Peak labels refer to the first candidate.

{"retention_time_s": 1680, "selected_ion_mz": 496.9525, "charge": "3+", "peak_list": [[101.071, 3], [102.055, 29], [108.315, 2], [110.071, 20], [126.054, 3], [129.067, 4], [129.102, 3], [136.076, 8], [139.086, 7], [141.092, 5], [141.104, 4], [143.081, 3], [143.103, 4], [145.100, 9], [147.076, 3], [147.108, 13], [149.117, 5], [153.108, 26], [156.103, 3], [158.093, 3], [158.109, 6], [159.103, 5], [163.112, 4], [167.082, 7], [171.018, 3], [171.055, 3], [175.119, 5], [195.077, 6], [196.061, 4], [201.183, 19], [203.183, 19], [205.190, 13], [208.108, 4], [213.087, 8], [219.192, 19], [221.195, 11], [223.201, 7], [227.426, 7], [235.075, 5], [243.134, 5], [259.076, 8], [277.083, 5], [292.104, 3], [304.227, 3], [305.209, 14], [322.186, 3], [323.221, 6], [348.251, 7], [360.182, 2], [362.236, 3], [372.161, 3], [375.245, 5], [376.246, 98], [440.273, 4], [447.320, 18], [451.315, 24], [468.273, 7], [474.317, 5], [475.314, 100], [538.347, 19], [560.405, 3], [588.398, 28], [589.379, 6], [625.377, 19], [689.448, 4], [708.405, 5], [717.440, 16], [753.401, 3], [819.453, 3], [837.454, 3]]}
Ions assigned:
mz,ion
475.314,b2
376.246,b1
102.055,imm E
588.398,b3
451.315,y1
538.347,y2
625.377,y3
447.320,a2
717.440,b4
305.209,cleaved tag
348.251,a1
235.075,int. M(+15.99)S
277.083,int. EM(+15.99)
243.134,int. IE
689.448,a4
837.454,y5-CH4SO
560.405,a3
Leading candidate: (+304.21)-AVIEM(+15.99)SSK(+304.21)
Chance of being right: 99%
Close rivals: none
Modifications: an iTRAQ 8-plex tag on the N-terminus, oxidation on M5 and an iTRAQ 8-plex tag on K8; Calculated mass: 1487.8479 Da; Precursor error: -8.2 ppm; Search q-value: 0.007; Precursor neutral mass: 1487.836 Da

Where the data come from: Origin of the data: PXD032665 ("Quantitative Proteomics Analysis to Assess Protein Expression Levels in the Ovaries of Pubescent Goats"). The biological material was derived from Capra hircus. Recorded for this sample: strain: Anhui white goat; material: ovary; itraq mix: prepubertal and pubertal ovaries. Protease for the digest: trypsin. Instrument used: Q Exactive HF.